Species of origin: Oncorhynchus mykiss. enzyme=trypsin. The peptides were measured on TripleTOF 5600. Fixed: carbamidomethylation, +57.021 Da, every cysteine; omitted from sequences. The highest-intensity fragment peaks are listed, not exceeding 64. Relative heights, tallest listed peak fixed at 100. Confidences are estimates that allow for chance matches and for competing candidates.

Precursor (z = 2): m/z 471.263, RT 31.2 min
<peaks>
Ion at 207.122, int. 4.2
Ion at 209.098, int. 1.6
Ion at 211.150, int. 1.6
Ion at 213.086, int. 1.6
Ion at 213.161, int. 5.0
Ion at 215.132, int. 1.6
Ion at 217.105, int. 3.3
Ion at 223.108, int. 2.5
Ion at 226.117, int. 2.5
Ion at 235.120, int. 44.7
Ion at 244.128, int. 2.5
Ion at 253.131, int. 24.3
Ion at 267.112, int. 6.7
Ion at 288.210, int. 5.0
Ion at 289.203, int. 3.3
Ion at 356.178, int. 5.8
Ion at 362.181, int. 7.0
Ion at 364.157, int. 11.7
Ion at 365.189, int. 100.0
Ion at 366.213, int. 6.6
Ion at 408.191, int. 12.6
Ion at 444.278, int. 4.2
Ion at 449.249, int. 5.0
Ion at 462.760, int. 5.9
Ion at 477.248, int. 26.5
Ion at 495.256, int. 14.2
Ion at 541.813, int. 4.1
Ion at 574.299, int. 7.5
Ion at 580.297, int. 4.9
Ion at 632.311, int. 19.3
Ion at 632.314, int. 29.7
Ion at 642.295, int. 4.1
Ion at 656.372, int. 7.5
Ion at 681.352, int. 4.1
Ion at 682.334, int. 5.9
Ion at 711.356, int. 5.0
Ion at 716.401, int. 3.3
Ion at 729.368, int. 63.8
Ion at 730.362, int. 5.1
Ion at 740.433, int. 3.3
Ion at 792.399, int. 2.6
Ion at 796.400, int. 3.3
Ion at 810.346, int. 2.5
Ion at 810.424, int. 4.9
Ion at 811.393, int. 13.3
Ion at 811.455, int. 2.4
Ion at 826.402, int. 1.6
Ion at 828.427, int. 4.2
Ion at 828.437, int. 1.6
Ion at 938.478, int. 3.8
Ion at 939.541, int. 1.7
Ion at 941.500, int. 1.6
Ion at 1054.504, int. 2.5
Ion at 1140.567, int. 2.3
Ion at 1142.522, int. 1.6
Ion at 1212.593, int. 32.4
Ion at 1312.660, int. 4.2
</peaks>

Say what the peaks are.
* 365.19 = y(6)(2+)
* 729.37 = y(6)
* 235.12 = y(2)-H2O
* 632.31 = y(5)
* 477.25 = y(4)-H2O
* 253.13 = y(2)
* 495.26 = y(4)
* 574.30 = int PHELP
* 366.21 = y(3)
* 356.18 = y(6)-H2O(2+)
* 213.16 = b(2)
* 711.36 = y(6)-H2O
* 810.42 = y(7)-H2O
* 215.13 = b(4)-H2O(2+)
* 828.44 = y(7)

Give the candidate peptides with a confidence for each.
LVPHELPH (very strong, 99%)

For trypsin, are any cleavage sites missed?
Missed cleavages: none.

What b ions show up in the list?
b2.

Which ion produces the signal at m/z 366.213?
Ion y(3) is the peak at m/z 366.213: the last 3 residues (LPH), charge 1+.

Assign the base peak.
The ion y(6)(2+) gives the peak at m/z 365.189; it corresponds to the last 6 residues (PHELPH), charge 2+.